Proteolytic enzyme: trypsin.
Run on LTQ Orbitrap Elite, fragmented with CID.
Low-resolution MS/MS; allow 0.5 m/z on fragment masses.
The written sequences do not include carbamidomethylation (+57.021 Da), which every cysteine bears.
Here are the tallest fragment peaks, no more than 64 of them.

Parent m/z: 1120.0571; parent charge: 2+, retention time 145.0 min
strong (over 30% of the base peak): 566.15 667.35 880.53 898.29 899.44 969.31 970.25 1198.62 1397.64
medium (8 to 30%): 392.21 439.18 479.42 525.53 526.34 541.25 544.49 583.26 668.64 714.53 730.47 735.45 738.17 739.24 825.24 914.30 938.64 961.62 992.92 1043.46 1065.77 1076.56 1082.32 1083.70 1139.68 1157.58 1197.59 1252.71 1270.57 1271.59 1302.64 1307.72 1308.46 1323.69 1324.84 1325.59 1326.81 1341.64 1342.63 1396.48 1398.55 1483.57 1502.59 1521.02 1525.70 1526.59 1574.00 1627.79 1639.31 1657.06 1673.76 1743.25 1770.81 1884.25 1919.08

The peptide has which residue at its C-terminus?
Lysine, K.

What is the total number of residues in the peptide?
It contains 22 residues.

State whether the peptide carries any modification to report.
None to report.

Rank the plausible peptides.
GLSVLMLEAQDLACATSSASSK
How sure: very high
Not ruled out: none in contention

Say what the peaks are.
392.21	y4
566.15	y6
667.35	y7
738.17	y8
898.29	y9
969.31	y10
1082.32	y11
1197.59	y12
1325.59	y13
1396.48	y14
1525.70	y15
714.53	b7
914.30	b9
1157.58	b11
1270.57	b12
1341.64	b13
1673.76	b16
1919.08	b19
1308.46	y13-NH3
583.26	b6-H2O
825.24	b8-H2O
1252.71	b12-H2O
1323.69	b13-H2O
1483.57	b14-H2O
739.24	y8 iso1
899.44	y9 iso1
1271.59	b12 iso1
1526.59	y15 iso1

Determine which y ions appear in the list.
y4, y6, y7, y8, y9, y10, y11, y12, y13, y14 and y15.

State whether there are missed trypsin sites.
No, none.